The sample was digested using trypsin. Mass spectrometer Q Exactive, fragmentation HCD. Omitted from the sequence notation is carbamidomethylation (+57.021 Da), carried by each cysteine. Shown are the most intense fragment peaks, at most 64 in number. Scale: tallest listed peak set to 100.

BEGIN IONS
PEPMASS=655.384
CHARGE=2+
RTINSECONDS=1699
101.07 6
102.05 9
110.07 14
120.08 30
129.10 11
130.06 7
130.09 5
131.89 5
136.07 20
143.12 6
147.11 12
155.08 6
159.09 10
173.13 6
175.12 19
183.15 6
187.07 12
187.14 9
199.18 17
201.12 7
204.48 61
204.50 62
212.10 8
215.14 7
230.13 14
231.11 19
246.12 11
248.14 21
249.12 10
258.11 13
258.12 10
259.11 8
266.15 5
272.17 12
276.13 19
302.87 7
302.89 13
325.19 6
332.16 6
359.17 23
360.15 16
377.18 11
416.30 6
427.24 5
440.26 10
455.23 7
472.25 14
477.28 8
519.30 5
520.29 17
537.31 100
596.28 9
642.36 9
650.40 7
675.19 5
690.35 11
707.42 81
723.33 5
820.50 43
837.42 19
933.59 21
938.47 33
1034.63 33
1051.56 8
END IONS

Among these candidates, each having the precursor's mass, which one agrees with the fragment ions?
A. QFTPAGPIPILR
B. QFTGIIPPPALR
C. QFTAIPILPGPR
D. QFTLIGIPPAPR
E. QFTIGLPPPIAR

D, peptide QFTLIGIPPAPR.

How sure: almost certain, 99%
Marked peaks:
101.07  a(1)
120.08  immonium F
175.12  y(1)
187.14  internal TL-CO
215.14  internal TL
231.11  internal FT-H2O
248.14  a(2)
249.12  internal FT
258.12  b(2)-H2O
259.11  b(2)-NH3
266.15  internal PPA
272.17  y(2)
276.13  b(2)
359.17  b(3)-H2O
360.15  b(3)-NH3
377.18  b(3)
440.26  y(4)
472.25  b(4)-H2O
520.29  y(5)-NH3
537.31  y(5)
642.36  b(6)-H2O
650.40  y(6)
707.42  y(7)
820.50  y(8)
933.59  y(9)
1034.63  y(10)